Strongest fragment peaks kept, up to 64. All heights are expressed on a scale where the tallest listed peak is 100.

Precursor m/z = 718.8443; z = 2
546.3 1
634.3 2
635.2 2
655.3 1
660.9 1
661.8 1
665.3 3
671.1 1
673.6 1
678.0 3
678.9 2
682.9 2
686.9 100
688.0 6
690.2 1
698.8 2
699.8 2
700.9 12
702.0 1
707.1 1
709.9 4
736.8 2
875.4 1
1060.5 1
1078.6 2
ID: (+229.16)-M(+15.99)GQPGSGSMPSR, 85%
Mods: a TMT 6/10/11-plex tag on the N-terminus and oxidation on M1
Elemental formula: C54[13C]4H98N17[15N]O20S2
Theoretical neutral mass: 1435.6751 Da
Precursor error: -0.7 ppm
Explained intensity: 4%
Cleavages seen: 1 of 11
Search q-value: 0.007
Protein: Ataxin-2 (ATXN2, Q99700)
Residues: 516-527
Peak identities:
634.3	y6
709.9	precursor-H2O(2+)

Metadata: The biological source of the sample is Homo sapiens. The protease here was trypsin. Instrument and fragmentation method: Orbitrap Fusion Lumos, CID. MS2 resolution: low (0.5 m/z tolerance).